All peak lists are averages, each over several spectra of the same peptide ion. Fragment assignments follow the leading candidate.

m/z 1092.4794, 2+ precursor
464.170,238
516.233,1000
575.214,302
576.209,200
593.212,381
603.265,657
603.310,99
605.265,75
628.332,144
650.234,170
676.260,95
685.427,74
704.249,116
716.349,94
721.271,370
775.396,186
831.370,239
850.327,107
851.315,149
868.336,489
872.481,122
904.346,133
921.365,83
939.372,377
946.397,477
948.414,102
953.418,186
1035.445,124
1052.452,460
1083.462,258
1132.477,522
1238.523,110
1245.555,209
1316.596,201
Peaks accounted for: b4 (464.170), y4 (516.233), b5 (593.212), y5 (603.265), b6 (650.234), b7-NH3 (704.249), y6 (716.349), b7 (721.271), y7 (831.370), b8-H2O (850.327), b8-NH3 (851.315), b8 (868.336), b9-H2O (921.365), b9 (939.372), y8 (946.397), y17^2 (953.418), b10 (1052.452), prec-H2O^2 (1083.462), y9 (1132.477), b11 (1238.523), y10 (1245.555), y11 (1316.596)
Matches:
- DYGQEGAFALWDDLSPEDR | 0.99
Share of listed intensity explained: 81%; Backbone bonds with an ion: 13 of 18

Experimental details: Sample organism: Zea mays. Fragmentation = CID.